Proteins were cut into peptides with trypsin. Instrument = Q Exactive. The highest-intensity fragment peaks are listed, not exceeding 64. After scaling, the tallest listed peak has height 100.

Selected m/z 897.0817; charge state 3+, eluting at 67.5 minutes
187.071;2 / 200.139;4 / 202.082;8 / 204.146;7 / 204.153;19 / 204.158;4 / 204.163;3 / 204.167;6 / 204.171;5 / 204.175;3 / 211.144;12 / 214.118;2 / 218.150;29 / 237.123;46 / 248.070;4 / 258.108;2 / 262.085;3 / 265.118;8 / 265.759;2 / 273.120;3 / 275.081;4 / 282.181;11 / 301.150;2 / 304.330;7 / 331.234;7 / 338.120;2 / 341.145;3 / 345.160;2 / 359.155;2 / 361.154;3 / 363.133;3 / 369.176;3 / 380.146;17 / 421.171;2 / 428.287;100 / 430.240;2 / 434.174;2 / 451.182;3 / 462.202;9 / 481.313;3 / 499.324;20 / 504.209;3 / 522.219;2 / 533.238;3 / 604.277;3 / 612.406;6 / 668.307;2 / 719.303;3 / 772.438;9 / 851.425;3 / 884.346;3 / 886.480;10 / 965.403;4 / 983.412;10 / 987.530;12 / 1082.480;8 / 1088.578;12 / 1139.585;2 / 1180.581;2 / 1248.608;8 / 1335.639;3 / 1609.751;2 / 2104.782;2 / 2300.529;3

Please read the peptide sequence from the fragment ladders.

Precursor: m/z 897.0817; charge: 3+; neutral mass: 2688.223 Da.

y series, read from the C-terminus, beginning at water plus a proton (19.018):
y2 218.150: +199.132 = perhaps A + K (order unknown)
y3 331.234: +113.084 = L/I
y4 428.287: +97.053 = P
y5 499.324: +71.037 = A
y6 612.406: +113.082 = L/I
y7 772.438: +160.032 = C(+57.02)
y8 886.480: +114.042 = N
y9 987.530: +101.050 = T
y10 1088.578: +101.048 = T
y11 1248.608: +160.030 = C(+57.02)
y12 1335.639: +87.031 = S
Last y -> MH+ (whole peptide): 1353.59 = an open gap

The b ladder begins at 1.007 (a proton) and is read from the N-terminus:
b2 265.118: +264.111 = perhaps T + Y (order unknown)
b3 380.146: +115.028 = D
b4 451.182: +71.036 = A
b5 522.219: +71.037 = A
b 884.346: +362.127 = an open gap
b 983.412: +99.066 = V
b 1082.480: +99.068 = V

Across the two ladders, b 1082.480 to the complement of y 1335.639: 272.12 = an open gap

The steps fix [264.111 Da]DAA[362.127 Da]VV[272.12 Da]SC[+57.0215]TTNC[+57.0215]LAPL[199.132 Da], where a mass stands for residues that they leave open. L is written for L/I.

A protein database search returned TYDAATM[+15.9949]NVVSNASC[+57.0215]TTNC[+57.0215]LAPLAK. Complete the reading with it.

The gap of 264.111 is TY, calculated 264.111.
The gap of 362.127 is TM[+15.9949]N, calculated 362.126.
The gap of 272.12 is SNA, calculated 272.112.
The gap of 199.132 is AK, calculated 199.132.
Peptide mass: 2688.219 Da (calculated).

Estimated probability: 99%
Peak assignments:
int(DA)	187.07
y2-H2O	200.14
int(SN)	202.08
int(PL)	211.14
int(NV)	214.12
y2	218.15
a2	237.12
int(SC[+57.0215])	248.07
int(DAA)	258.11
int(M[+15.9949]N)	262.09
b2	265.12
int(SNA)	273.12
int(NC[+57.0215])	275.08
int(LAP)	282.18
int(VSN)	301.15
y3	331.23
int(C[+57.0215]LA)	345.16
int(DAAT)	359.16
int(M[+15.9949]NV)	361.15
int(TM[+15.9949]N)	363.13
b3	380.15
int(YDAA)	421.17
y4	428.29
int(ATM[+15.9949]N)	434.17
b4	451.18
int(TM[+15.9949]NV)	462.20
y5	499.32
b5-H2O	504.21
b5	522.22
y6	612.41
y7	772.44
b8	884.35
y8	886.48
b9-H2O	965.40
b9	983.41
y9	987.53
b10	1082.48
y10	1088.58
y11	1248.61
y12	1335.64